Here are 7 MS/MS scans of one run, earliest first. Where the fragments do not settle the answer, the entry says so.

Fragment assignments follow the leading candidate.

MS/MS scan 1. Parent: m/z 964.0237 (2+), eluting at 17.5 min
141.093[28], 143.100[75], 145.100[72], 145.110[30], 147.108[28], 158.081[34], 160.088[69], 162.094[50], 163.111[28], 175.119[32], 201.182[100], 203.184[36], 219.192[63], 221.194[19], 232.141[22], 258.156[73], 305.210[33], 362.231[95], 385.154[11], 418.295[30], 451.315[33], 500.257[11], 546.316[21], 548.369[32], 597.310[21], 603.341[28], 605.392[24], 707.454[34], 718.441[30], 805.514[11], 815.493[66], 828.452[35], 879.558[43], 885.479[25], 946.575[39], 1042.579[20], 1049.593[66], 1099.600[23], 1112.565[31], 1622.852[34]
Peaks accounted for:
362.231 → b1
815.493 → y5
828.452 → b6
451.315 → y1
305.210 → cleaved tag
548.369 → y2
1112.565 → b10
718.441 → y4
603.341 → b4
885.479 → b7
605.392 → y3
1099.600 → y9
546.316 → b3
1042.579 → y8
Best hit: (itraq8)-GPSGPQGP(ox)GGPP(ox)GPK(itraq8) - leaning, 70%

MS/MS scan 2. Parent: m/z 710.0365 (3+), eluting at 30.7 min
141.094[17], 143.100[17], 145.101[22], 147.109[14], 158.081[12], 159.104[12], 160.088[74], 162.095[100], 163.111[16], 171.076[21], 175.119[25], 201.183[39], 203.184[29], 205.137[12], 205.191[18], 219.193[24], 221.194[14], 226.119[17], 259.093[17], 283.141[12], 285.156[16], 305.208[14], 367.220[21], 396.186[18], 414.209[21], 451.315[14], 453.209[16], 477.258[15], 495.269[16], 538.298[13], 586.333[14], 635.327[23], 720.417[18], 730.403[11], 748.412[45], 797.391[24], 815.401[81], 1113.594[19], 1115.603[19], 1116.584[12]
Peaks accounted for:
815.401 → y9
748.412 → b5
175.119 → y1
797.391 → y9-H2O
635.327 → b4
414.209 → y4-H2O
720.417 → a5
396.186 → int P(ox)GPQ
453.209 → int P(ox)GPQG
477.258 → b2
283.141 → int GPQ
730.403 → b5-H2O
Best hit: (itraq8)-GDTGLP(ox)GPQGIP(ox)GGVGSP(ox)GR - doubtful, 35%

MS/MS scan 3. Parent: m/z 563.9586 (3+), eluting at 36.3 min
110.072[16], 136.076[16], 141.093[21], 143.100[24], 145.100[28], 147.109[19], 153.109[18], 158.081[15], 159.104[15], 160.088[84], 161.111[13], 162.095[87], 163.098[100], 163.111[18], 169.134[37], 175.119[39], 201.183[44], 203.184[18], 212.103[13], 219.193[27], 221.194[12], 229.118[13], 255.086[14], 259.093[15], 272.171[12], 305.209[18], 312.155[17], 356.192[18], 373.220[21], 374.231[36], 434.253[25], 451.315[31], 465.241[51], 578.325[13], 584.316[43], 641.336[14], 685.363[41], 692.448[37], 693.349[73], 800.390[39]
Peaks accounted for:
693.349 → b3
465.241 → b1
584.316 → y5
685.363 → y6
800.390 → y7
175.119 → y1
373.220 → y3
356.192 → y3-NH3
312.155 → int DPV
578.325 → b2
Best hit: (itraq8)-C(cam)LDPVDTPNPTR via the M+1 peak - confident, 99%
Monoisotopic mass: 1687.8506 Da
Protein's organism: Homo sapiens

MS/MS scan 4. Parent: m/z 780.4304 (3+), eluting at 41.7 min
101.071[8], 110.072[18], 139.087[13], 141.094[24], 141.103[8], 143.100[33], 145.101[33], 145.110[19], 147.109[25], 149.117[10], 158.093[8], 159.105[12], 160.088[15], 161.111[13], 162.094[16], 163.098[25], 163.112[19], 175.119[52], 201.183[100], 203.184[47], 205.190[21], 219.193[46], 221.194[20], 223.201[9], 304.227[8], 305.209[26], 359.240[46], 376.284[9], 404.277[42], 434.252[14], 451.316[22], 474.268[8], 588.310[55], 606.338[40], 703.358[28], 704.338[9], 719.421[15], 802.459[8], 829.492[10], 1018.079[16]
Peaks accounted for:
588.310 → y5
175.119 → y1
359.240 → y3
404.277 → b1
606.338 → b3
719.421 → b4
376.284 → a1
474.268 → y4
101.071 → Imm-Q
158.093 → y1-NH3
802.459 → b5-H2O
Best hit: (itraq8)-VSDLTQAANK(itraq8)N(deam)NDALR - leaning, 80%

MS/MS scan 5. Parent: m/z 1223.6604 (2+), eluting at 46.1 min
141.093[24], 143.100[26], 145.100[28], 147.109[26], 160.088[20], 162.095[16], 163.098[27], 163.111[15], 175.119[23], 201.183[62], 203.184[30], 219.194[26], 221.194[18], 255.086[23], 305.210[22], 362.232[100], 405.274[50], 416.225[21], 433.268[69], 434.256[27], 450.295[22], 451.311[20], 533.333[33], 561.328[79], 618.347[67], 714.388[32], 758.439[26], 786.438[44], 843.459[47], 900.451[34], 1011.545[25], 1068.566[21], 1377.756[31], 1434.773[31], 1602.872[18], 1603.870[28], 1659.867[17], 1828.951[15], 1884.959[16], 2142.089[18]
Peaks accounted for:
362.232 → b1
561.328 → b3
433.268 → b2
618.347 → b4
405.274 → a2
843.459 → b7
786.438 → b6
900.451 → y9
533.333 → a3
714.388 → y7
1377.756 → y14
1434.773 → y15
1603.870 → b16 13C
758.439 → a6
1011.545 → b9
175.119 → y1
305.210 → cleaved tag
1068.566 → b10
416.225 → y4
1602.872 → b16
1659.867 → y18
1884.959 → y21
Best hit: (itraq8)-GAQGPAGPAGPPGLIGEQGISGPR via the M+1 peak - confident, 99%
Monoisotopic mass: 2444.3079 Da
Protein's organism: Homo sapiens

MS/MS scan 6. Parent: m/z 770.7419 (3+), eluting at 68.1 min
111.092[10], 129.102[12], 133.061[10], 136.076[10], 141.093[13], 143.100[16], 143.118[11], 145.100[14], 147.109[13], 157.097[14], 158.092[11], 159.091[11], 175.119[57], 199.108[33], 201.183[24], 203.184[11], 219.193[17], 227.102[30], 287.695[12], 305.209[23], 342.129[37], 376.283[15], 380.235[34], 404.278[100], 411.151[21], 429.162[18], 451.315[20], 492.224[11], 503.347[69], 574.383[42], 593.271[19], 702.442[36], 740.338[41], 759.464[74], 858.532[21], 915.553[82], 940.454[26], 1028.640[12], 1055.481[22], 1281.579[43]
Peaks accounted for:
404.278 → b1
915.553 → b7
759.464 → b5
503.347 → b2
175.119 → y1
1281.579 → y11
574.383 → b3
740.338 → y6
342.129 → int PED
702.442 → b4
199.108 → int PE-CO
227.102 → int PE
940.454 → y8
1055.481 → y9
858.532 → b6
593.271 → y5
429.162 → int PEDS
376.283 → a1
157.097 → int GV
1028.640 → b8
129.102 → int GV-CO
158.092 → y1-NH3
492.224 → y4
Best hit: (itraq8)-VVAQGVGIPEDSIFTMADR via the M+1 peak - confident, 99%
Monoisotopic mass: 2308.2040 Da
Protein's organism: Homo sapiens

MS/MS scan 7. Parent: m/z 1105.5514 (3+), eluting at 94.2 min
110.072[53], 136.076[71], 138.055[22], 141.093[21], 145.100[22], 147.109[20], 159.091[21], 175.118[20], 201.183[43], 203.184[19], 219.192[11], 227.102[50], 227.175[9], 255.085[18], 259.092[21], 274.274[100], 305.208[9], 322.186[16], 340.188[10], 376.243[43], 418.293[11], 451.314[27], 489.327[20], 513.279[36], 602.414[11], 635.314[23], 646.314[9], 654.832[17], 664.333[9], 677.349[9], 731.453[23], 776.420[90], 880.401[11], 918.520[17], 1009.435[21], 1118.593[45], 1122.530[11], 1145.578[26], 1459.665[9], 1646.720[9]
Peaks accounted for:
110.072 → Imm-H
1118.593 → b8
376.243 → b1
731.453 → b4
635.314 → y5
1009.435 → y8
159.091 → Imm-W
489.327 → b2
175.118 → y1
322.186 → y2
602.414 → b3
880.401 → y7
1459.665 → y12
Best hit: (itraq8)-ALLEGESNPEIVIWAE(me)HVENMPSEFR - doubtful, 25%

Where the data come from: The sample comes from Homo sapiens. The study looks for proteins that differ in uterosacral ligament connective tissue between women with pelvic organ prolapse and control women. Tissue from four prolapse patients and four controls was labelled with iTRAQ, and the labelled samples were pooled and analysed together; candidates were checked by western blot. The sample: material: uterosacral ligament connective tissue. Cleavage enzyme: trypsin. Spectrometer: Q Exactive.